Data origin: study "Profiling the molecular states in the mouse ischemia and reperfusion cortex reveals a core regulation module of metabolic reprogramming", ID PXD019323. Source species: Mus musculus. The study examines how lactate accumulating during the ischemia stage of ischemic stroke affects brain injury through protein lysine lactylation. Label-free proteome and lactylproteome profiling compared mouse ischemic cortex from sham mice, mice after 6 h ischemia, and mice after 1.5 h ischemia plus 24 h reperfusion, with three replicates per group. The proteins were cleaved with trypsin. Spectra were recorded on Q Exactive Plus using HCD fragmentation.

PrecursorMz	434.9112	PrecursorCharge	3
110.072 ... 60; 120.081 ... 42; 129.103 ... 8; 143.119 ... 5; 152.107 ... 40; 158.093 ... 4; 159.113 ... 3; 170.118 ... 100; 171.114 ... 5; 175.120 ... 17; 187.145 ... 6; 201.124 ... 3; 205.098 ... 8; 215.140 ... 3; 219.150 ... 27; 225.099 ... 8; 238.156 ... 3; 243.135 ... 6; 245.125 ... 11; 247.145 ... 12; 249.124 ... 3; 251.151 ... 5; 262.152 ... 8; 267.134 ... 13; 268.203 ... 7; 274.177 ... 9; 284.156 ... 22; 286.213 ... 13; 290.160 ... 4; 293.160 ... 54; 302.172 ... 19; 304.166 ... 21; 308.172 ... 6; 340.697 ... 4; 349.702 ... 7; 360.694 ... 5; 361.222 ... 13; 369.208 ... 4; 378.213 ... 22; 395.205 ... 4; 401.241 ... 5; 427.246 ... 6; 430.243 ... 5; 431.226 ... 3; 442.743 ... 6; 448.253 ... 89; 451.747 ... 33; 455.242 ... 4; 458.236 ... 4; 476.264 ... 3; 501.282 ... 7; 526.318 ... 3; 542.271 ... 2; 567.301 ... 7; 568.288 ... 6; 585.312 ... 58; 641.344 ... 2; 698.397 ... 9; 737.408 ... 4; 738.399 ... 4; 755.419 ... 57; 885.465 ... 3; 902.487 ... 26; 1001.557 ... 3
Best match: SK(hib)VFGLHSVSR
Match confidence: 90%
Modified residues: hydroxyisobutyrylation on K2 | Elemental formula: C58H95N17O17 | Mass error: +2.0 ppm | Matched intensity: 73% | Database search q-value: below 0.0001 | Species: Mus musculus | Order taken from the database: S1-K2
Explained peaks:
110.072	H immonium
120.081	F immonium
143.119	internal GL-CO
158.093	y1-NH3
171.114	internal GL
175.120	y1
201.124	b3++
205.098	internal FG
219.150	internal VF-CO
225.099	internal HS
245.125	y2-NH3
247.145	internal VF
251.151	internal LH
262.152	y2
274.177	a2
293.160	y5++
302.172	b2
304.166	internal VFG
308.172	internal GLH
340.697	y6-H2O++
349.702	y6++
361.222	y3
369.208	y7-H2O++
378.213	y7++
395.205	internal GLHS
401.241	b3
430.243	y4-H2O
431.226	y4-NH3
442.743	y8-H2O++
448.253	y4
451.747	y8++
455.242	internal FGLH
501.282	y9++
567.301	y5-H2O
568.288	y5-NH3
585.312	y5
698.397	y6
737.408	y7-H2O
738.399	y7-NH3
755.419	y7
885.465	y8-NH3
902.487	y8
1001.557	y9